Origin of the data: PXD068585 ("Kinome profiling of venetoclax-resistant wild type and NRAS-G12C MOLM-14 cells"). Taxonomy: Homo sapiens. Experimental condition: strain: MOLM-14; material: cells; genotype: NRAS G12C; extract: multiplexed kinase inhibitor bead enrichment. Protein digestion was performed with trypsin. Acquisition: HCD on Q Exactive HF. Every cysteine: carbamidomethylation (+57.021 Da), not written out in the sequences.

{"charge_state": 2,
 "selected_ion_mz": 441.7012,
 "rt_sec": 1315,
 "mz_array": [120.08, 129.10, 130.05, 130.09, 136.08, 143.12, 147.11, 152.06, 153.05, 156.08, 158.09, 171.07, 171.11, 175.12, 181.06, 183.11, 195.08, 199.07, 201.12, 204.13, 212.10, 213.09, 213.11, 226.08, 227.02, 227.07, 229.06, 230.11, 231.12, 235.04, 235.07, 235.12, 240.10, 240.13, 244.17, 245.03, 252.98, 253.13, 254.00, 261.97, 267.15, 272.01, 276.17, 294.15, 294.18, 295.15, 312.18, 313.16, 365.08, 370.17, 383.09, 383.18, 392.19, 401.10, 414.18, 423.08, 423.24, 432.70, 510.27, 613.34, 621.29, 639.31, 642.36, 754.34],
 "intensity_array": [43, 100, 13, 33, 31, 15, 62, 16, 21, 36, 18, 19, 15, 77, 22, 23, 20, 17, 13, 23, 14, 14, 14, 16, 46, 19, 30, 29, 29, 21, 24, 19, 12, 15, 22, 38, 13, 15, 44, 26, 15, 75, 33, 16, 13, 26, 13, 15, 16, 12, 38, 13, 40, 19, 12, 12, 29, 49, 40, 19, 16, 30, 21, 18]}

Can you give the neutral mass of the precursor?
Taking the proton mass 1.00728 off the m/z and then multiplying by 2 gives 881.388 Da.

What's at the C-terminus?
Arginine (R).

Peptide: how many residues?
Its length is 7 residues.

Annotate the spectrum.
* 175.12 = y1 +R
* 276.17 = y2 +T
* 423.24 = y3 +F
* 510.27 = y4 +S
* 639.31 = y5 +E
* 754.34 = y6 +D
* 158.09 = y1-NH3
* 621.29 = y5-H2O
* 226.08 = b2-H2O
* 227.07 = b2-NH3
* 432.70 = p-H2O²⁺
* 120.08 = imm. F

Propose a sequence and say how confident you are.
{"QDESFTR": 0.99}